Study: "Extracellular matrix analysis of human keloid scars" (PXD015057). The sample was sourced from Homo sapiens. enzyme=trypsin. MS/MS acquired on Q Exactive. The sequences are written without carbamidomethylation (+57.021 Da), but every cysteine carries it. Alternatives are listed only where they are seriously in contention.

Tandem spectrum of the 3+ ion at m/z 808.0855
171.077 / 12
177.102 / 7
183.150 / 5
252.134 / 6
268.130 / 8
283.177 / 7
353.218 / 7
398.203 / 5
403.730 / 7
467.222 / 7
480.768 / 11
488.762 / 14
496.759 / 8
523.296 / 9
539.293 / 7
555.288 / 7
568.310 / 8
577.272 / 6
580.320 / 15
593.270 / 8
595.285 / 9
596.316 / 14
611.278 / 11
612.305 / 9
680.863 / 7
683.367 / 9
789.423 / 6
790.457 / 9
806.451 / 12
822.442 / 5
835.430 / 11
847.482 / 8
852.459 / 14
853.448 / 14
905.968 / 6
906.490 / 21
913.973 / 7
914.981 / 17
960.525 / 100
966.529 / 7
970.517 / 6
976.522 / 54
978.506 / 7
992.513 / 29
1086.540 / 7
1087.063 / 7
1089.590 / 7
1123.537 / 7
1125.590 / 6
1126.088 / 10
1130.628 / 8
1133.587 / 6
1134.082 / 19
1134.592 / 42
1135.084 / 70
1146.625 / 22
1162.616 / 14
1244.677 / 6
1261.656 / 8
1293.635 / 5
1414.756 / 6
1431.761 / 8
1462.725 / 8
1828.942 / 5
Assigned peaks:
539.293  y5
596.316  y6
806.451  y8
403.730  y8²⁺
960.525  y10
480.768  y10²⁺
1130.628  y12
1244.677  y13
906.490  y19²⁺
970.517  y21²⁺
1134.592  y25²⁺
268.130  b3
611.278  b8
1462.725  b17
913.973  b21²⁺
789.423  y8-NH3
1125.590  y25-H2O²⁺
1126.088  y25-NH3²⁺
593.270  b8-H2O
252.134  internal PGP
283.177  internal PGK
398.203  internal PGKD
568.310  internal PGKDGL
1135.084  y25²⁺ iso1
Proposed peptide: GPP(+15.99)GSAGAPGKDGLNGLPGPIGPP(+15.99)GPR, probability 25%
Precursor neutral mass: 2421.235 Da